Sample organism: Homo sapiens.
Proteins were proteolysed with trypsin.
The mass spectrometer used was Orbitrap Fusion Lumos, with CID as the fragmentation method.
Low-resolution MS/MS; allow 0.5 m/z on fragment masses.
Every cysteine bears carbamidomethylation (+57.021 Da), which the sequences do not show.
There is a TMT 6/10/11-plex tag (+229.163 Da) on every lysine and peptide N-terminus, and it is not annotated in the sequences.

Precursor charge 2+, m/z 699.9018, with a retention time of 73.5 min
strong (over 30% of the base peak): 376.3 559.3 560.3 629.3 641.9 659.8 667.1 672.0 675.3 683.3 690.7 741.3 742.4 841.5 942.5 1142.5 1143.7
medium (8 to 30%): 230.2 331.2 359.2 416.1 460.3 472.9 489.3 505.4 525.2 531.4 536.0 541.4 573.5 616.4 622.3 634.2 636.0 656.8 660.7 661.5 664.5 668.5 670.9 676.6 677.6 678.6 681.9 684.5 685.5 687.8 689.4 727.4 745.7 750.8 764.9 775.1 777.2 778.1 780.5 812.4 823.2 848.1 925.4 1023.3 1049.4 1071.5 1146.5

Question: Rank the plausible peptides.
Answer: ETVLS(+79.97)ALK [99%]

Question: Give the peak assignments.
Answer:
a(1) 331.2
b(1) or y(1)-NH3 359.2
y(1) 376.3
b(2) 460.3
y(2) 489.3
b(3)-H2O 541.4
b(3) 559.3
y(3) 560.3
y(4)-H3PO4 629.3
parent-H2O 2+ 690.7
y(4) 727.4
y(5)-H3PO4 742.4
b(6)-H3PO4 812.4
y(6)-H3PO4 841.5
y(7)-H3PO4 942.5